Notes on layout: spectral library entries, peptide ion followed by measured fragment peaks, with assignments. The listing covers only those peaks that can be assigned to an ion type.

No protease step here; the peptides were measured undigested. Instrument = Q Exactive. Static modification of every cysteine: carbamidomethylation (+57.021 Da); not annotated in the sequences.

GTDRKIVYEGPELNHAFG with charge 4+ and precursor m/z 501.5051
'223.108' '256' [y2+]
'284.124' '288' [int(EGP)]
'323.147' '746' [int(NHA)]
'350.134' '185' [int(YEG)]
'365.194' '430' [int(LNH)]
'430.205' '195' [b4+]
'436.232' '341' [int(LNHA)]
'467.264' '242' [b8++]
'523.270' '358' [b9-NH3++]
'545.248' '476' [y5+]
'551.289' '524' [b10-H2O++]
'558.299' '266' [b5+]
'560.294' '999' [b10++]
'653.373' '190' [b6-H2O+]
'658.331' '356' [y6+]
'671.385' '381' [b6+]
'673.343' '374' [b12++]
'729.881' '317' [b13++]
'742.459' '194' [a7+]
'769.361' '401' [y7-H2O+]
'770.453' '547' [b7+]
'777.901' '200' [b14-H2O++]
'786.905' '769' [b14++]
'933.516' '199' [b8+]
'1062.559' '369' [b9+]
'1119.585' '393' [b10+]
Confidence in the match: 0.99

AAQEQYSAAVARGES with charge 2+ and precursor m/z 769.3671
'143.082' '90' [b2+]
'200.103' '41' [int(AQ)]
'212.103' '23' [int(SAA-H2O)]
'230.113' '29' [int(SAA)]
'240.098' '114' [int(QE-H2O)]
'243.145' '22' [a3+]
'258.109' '227' [int(QE)]
'271.140' '230' [b3+]
'329.146' '89' [int(AQE)]
'368.156' '41' [int(QEQ-H2O)]
'382.170' '25' [b4-H2O+]
'386.167' '128' [int(QEQ)]
'400.182' '198' [b4+]
'431.191' '25' [y4-NH3+]
'448.215' '84' [y4+]
'511.215' '37' [b5-NH3+]
'519.253' '444' [y5+]
'528.245' '36' [b5+]
'560.775' '25' [y11-H2O++]
'618.321' '241' [y6+]
'689.364' '305' [y7+]
'742.387' '101' [y8-H2O+]
'760.396' '369' [y8+]
'829.417' '42' [y9-H2O+]
'847.428' '999' [y9+]
'992.481' '88' [y10-H2O+]
'1010.491' '810' [y10+]
'1120.539' '32' [y11-H2O+]
'1121.525' '138' [y11-NH3+]
'1138.549' '420' [y11+]
'1249.580' '95' [y12-H2O+]
'1267.594' '477' [y12+]
'1378.630' '59' [y13-NH3+]
Confidence in the match: 0.99